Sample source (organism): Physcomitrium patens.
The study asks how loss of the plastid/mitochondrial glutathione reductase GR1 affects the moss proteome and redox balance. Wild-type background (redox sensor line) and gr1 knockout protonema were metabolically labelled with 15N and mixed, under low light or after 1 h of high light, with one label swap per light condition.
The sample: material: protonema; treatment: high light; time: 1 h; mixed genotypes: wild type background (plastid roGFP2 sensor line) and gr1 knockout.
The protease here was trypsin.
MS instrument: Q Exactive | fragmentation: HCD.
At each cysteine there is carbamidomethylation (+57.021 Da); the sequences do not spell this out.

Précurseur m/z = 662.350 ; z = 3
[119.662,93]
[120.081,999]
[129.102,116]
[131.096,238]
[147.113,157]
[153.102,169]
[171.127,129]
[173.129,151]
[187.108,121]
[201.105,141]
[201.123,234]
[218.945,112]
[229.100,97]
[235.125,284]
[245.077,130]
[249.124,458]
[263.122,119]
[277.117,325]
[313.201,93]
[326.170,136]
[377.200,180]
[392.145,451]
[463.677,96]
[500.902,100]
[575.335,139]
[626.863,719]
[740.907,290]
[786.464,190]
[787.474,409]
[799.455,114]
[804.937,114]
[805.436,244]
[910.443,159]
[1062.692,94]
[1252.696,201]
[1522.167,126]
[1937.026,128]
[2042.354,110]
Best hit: FEDIPMPEVKPDEVLVK (highly likely)
Molecular formula: C91H145N19O28S | Cleavages seen: 6 of 16 | From protein: Enoyl reductase (ER) domain-containing protein (LOC112285054, A0A2K1KCY1) | Location: 125-141
Ion assignments: 147.113 y1 +K; 799.455 y7; 1252.696 y11; 626.863 y11(2+); 740.907 y13(2+) +PM; 277.117 b2 +FE; 392.145 b3 +D; 129.102 y1-H2O; 249.124 a2; 201.105 internal-PM-CO; 229.100 internal-PM; 245.077 internal-ED; 326.170 internal-DIP; 120.081 immonium F